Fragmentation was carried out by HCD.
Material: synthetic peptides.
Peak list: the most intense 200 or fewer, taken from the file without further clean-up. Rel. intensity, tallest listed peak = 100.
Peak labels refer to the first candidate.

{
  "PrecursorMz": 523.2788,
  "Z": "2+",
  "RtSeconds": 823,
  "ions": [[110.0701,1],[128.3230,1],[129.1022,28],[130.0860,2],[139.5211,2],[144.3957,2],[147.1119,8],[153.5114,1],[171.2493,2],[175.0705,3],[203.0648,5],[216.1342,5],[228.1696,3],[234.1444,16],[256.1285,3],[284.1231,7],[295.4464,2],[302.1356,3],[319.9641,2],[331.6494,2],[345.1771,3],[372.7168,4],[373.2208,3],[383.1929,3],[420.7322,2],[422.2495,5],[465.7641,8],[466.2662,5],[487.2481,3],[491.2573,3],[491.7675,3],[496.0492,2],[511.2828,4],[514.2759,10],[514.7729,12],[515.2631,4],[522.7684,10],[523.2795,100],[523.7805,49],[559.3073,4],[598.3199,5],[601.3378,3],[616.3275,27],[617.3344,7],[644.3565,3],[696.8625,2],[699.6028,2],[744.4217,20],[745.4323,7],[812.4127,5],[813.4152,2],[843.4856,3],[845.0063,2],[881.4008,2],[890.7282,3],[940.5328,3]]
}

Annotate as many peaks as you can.
147.1119 is y1+ +K; 234.1444 is y2+ +S; 559.3073 is y5+ +PVE; 616.3275 is y6+ +G; 744.4217 is y7+ +K; 372.7168 is y7++; 843.4856 is y8+ +V; 422.2495 is y8++; 465.7641 is y9++ +S; 203.0648 is b2+ +DS; 302.1356 is b3+ +V; 487.2481 is b5+ +KG; 812.4127 is b8+ +PVE; 129.1022 is y1-H2O+; 130.0860 is y1-NH3+; 216.1342 is y2-H2O+; 345.1771 is y3-H2O+; 598.3199 is y6-H2O+; 284.1231 is b3-H2O+; 175.0705 is a2+; 514.2759 is prec-H2O++; 523.2795 is prec++; 228.1696 is internal VK; 383.1929 is internal GPVE; 373.2208 is y7++ 13C; 466.2662 is y9++ 13C; 514.7729 is prec-H2O++ 13C; 523.7805 is prec++ 13C; 617.3344 is y6+ 13C; 813.4152 is b8+ 13C

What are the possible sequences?
DSVKGPVESK (high, 99%)

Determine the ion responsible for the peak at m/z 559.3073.
You are looking at y5+ at m/z 559.3073, which corresponds to the last 5 residues (PVESK), charge 1+.

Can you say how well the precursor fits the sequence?
The deviation from the calculated m/z of 523.2798 is -2.0 ppm.

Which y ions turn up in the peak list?
y1, y2, y5, y6, y7, y8 and y9.